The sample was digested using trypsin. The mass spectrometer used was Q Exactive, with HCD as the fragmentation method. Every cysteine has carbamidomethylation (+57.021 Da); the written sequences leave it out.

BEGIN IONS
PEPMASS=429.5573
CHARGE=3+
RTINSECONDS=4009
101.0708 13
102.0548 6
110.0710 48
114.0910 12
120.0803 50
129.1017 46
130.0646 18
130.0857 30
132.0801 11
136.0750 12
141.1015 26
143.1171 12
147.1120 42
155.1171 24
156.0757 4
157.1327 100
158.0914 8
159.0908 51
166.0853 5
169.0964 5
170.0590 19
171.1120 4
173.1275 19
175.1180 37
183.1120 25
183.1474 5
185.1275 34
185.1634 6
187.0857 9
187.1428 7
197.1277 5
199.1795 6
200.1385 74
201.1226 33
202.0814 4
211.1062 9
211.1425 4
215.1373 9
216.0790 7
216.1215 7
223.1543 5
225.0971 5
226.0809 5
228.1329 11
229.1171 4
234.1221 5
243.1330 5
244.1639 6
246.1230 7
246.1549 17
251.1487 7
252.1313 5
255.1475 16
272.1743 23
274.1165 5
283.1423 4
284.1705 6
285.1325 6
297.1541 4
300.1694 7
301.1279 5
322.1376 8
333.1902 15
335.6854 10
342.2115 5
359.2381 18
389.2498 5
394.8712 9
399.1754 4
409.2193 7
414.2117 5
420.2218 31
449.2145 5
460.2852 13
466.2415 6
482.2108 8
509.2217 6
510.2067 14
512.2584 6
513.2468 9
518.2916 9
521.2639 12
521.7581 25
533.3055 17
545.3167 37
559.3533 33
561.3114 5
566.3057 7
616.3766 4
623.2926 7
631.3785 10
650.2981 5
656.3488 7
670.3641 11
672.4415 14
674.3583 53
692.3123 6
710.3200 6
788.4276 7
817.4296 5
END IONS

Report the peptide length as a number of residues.
A total of 10 residues.

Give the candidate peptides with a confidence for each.
1. NIQNFHISWK	high, 99%

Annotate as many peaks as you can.
147.1120: y1
333.1902: y2
420.2218: y3
533.3055: y4
670.3641: y5
335.6854: y5++
817.4296: y6
409.2193: y6++
466.2415: y7++
228.1329: b2
129.1017: y1-H2O
130.0857: y1-NH3
521.2639: y8-H2O++
521.7581: y8-NH3++
211.1062: b2-NH3
200.1385: a2
399.1754: int. NFH
512.2584: int. NFHI
101.0708: imm Q
110.0710: imm H
120.0803: imm F
159.0908: imm W

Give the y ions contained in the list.
y1, y2, y3, y4, y5, y6 and y7.

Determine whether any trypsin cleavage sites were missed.
No missed sites.